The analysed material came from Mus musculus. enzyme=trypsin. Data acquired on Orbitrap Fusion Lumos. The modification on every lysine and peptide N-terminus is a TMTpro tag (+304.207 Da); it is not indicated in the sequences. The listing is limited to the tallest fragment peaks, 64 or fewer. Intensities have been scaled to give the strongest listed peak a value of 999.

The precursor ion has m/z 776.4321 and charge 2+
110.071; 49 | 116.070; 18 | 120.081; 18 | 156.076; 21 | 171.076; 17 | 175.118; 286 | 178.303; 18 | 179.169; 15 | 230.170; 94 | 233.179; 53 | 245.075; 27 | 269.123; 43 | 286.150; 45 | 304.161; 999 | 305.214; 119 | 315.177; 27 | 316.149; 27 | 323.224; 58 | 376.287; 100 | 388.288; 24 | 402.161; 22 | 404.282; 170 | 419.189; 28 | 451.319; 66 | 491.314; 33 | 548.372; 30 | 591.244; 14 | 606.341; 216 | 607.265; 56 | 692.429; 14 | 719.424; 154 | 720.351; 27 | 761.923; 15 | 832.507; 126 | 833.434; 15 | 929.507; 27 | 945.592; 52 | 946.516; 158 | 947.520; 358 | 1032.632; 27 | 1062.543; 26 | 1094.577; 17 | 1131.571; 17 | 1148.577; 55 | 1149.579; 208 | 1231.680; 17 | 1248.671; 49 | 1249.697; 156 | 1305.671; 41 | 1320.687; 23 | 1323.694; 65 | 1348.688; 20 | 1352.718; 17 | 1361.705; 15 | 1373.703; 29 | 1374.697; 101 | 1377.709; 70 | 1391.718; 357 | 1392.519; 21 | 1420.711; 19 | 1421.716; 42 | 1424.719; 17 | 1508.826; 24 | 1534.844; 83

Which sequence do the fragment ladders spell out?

Charge 2+ and m/z 776.4321 put the neutral mass of the precursor at 1550.850 Da.

The y series is read from the C-terminus and starts from water plus a proton (19.018):
y1 175.118: +156.100 = R
y2 304.161: +129.043 = E
y3 419.189: +115.028 = D
y5 607.265: +188.076 = a gap that could be G + M, or S + T
y6 720.351: +113.086 = L/I
y7 833.434: +113.083 = L/I
y8 946.516: +113.082 = L/I
y10 1148.577: +202.061 = a gap that could be A + M, or C + V, or D + S
From the last y ion to the intact peptide (MH+): 403.28 = V with the terminal +304.21

Reading the b ions from the N-terminus, with a proton (1.007) as the start:
b1 404.282: +403.275 = V with the terminal +304.21
b2 491.314: +87.032 = S
b3 606.341: +115.027 = D
b4 719.424: +113.083 = L/I
b5 832.507: +113.083 = L/I
b6 945.592: +113.085 = L/I
b7 1032.632: +87.040 = S

Joining the ladders at b 1032.632 and y 419.189: 101.04 = T

Peptide: VSDLLLSTDER | calculated mass: 1550.848 Da. The ladders do not distinguish L from I.

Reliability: near certain, 99%
Ions assigned: 304.161: y(2), 175.118: y(1), 606.341: b(3), 404.282: b(1), 946.516: y(8), 719.424: b(4), 832.507: b(5), 305.214: tag ion, 376.287: a(1), 607.265: y(5), 1148.577: y(10), 945.592: b(6), 286.150: y(2)-H2O, 491.314: b(2), 419.189: y(3), 316.149: int. SDL, 1032.632: b(7), 720.351: y(6), 245.075: int. DE, 402.161: y(3)-NH3, 833.434: y(7)